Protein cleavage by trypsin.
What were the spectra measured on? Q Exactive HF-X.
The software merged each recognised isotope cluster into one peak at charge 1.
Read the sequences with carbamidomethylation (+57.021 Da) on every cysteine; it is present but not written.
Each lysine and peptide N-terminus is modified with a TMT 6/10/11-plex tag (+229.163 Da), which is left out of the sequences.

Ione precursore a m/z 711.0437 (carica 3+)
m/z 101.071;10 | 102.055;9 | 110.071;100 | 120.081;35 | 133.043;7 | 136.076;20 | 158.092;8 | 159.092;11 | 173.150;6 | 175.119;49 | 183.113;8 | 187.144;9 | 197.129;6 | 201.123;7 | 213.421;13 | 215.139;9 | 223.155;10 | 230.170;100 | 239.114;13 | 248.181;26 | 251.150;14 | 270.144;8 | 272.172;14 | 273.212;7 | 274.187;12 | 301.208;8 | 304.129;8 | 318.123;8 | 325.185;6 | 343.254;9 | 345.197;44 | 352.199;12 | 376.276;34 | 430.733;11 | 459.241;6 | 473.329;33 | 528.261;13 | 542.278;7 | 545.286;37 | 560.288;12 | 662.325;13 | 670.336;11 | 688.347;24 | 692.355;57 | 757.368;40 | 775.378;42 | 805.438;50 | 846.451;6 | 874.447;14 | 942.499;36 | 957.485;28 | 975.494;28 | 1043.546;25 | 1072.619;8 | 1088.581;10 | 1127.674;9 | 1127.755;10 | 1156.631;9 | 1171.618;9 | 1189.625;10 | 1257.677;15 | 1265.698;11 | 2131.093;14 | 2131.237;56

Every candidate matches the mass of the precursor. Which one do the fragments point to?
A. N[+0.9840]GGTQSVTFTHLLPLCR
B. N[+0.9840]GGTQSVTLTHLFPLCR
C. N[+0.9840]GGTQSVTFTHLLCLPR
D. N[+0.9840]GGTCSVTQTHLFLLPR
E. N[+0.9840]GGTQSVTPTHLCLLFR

Choice B, N[+0.9840]GGTQSVTLTHLFPLCR.

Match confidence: 99%
What each peak is: 101.071 = immonium Q, 110.071 = immonium H, 120.081 = immonium F, 133.043 = immonium C(cam), 158.092 = y1-NH3, 175.119 = y1, 183.113 = int(VT-H2O), 187.144 = int(TL-CO), 197.129 = int(TL-H2O), 201.123 = int(VT), 215.139 = int(TL), 223.155 = int(HL-CO), 230.170 = intact tag, 239.114 = int(TH), 251.150 = int(HL), 318.123 = y2-NH3, 345.197 = b1, 352.199 = int(LTH), 459.241 = b3, 528.261 = y4-NH3, 542.278 = b4-H2O, 545.286 = y4, 560.288 = b4, 670.336 = b5-H2O, 688.347 = b5, 692.355 = y5, 757.368 = b6-H2O, 775.378 = b6, 805.438 = y6, 846.451 = a7, 874.447 = b7, 942.499 = y7, 957.485 = b8-H2O, 975.494 = b8, 1043.546 = y8, 1088.581 = b9, 1156.631 = y9, 1171.618 = b10-H2O, 1189.625 = b10, 1257.677 = y10